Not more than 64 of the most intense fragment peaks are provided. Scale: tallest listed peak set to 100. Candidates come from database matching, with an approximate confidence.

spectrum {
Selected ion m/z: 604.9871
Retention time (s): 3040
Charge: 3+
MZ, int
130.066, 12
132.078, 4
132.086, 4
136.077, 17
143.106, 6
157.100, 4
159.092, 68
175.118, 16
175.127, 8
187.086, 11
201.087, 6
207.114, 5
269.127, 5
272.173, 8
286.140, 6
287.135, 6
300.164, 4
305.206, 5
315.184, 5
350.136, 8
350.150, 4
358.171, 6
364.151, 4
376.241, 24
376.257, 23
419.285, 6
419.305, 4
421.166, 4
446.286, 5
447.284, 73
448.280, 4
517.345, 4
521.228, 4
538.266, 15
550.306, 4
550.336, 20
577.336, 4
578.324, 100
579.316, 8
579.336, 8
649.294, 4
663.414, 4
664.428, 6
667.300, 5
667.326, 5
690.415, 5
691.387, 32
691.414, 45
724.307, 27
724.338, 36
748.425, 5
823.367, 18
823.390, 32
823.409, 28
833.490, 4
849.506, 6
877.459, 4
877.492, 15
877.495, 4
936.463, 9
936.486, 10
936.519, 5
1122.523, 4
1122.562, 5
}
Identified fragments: 578.32 [b3+] | 447.28 [b2+] | 159.09 [Imm-W] | 691.41 [b4+] | 724.34 [y6+] | 823.39 [y7+] | 376.26 [b1+] | 550.34 [a3+] | 136.08 [Imm-Y] | 175.12 [y1+] | 877.49 [b5+] | 538.27 [y4+] | 936.49 [y8+] | 350.14 [internal GEY] | 358.17 [y3-NH3+] | 286.14 [internal VGE] | 419.29 [a2+] | 201.09 [internal AE] | 287.14 [y2-NH3+] | 667.30 [y5+] | 1122.56 [y9+] | 364.15 [internal EYA] | 649.29 [y5-H2O+] | 663.41 [a4+] | 521.23 [y4-NH3+]
Proposed peptides:
1. (+304.21)-AAMIWIVGEYAER (very strong)
Mods: an iTRAQ 8-plex tag on the N-terminus; Formula: C76[13C]7H129N20[15N]O22S; Calculated monoisotopic mass: 1811.9547 Da; Matched intensity: 63%; Cleavages seen: 10 of 12; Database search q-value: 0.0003; Residues the ladder does not order: Y10-E12

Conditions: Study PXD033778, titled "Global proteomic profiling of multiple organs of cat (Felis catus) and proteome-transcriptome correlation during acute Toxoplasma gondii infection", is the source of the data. Source species: Felis catus. Experimental condition: time: 7 days post-infection. Cleavage enzyme: trypsin. Spectrometer: TripleTOF 5600.